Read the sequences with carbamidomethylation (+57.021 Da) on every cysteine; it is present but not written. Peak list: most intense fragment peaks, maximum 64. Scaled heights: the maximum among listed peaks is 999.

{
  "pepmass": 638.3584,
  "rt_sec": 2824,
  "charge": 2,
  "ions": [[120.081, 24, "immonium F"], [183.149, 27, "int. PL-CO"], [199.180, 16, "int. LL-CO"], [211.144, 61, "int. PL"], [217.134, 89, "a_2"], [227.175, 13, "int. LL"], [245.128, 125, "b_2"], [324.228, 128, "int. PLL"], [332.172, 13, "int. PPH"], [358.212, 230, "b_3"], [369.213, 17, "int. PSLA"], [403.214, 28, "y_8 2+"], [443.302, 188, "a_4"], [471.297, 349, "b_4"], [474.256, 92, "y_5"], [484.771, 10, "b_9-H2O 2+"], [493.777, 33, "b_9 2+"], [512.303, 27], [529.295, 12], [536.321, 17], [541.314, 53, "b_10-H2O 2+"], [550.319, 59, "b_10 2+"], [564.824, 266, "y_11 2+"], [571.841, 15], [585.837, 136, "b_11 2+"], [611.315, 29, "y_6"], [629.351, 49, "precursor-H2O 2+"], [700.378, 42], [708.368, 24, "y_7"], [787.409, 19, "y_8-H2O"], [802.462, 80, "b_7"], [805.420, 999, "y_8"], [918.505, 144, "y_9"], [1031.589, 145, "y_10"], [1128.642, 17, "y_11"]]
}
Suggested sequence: FPLLPPHPSLAS, 99%
Modified residues: none
Elemental formula: C62H94N14O15
Precursor mass error: -0.0 ppm
Precursor neutral mass: 1274.702 Da

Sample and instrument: Experimental condition: run type: standard. MS2 fragmentation method: HCD. The peptides are synthetic standards.